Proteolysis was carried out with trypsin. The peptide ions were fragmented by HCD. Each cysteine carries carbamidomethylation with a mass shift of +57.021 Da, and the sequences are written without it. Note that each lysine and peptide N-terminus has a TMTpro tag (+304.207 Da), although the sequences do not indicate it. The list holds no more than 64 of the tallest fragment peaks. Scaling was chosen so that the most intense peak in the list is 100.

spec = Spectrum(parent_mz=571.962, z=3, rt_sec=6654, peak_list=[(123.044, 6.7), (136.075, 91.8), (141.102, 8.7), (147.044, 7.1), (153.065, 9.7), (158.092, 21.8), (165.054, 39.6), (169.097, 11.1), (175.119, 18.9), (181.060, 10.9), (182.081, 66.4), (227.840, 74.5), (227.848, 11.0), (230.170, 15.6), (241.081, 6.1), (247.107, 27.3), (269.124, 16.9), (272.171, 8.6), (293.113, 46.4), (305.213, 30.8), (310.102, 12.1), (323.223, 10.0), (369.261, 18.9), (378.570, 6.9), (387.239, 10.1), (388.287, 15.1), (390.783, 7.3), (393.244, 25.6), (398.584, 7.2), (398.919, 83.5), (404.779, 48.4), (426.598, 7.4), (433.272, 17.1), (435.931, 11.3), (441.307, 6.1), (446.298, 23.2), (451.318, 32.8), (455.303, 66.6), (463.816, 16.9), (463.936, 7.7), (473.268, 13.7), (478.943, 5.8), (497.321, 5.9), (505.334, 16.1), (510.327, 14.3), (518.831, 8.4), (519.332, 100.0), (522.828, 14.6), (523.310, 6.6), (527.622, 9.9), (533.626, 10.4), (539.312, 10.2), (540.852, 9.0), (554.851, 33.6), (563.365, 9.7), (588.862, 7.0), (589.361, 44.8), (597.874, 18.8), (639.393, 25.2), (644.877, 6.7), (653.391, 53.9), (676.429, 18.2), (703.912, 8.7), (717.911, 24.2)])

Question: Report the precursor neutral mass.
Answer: Applying (m/z − 1.00728) × 3 yields 1712.864 Da.

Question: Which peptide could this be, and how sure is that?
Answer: KATQAS(ph)QEY
Chance of being right: 98%

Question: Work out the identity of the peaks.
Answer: 136.08 -> imm Y | 182.08 -> y1 | 293.11 -> y2-18 | 305.21 -> whole tag | 369.26 -> b1^2 | 404.78 -> b2^2 | 446.30 -> b3-18^2 | 455.30 -> b3^2 | 510.33 -> b4-18^2 | 519.33 -> b4^2 | 554.85 -> b5^2 | 589.36 -> b6-98^2 | 653.39 -> b7-98^2 | 717.91 -> b8-98^2

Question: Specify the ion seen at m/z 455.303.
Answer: m/z 455.303 is assigned as b3^2, that is, the first 3 residues (KAT), charge 2+.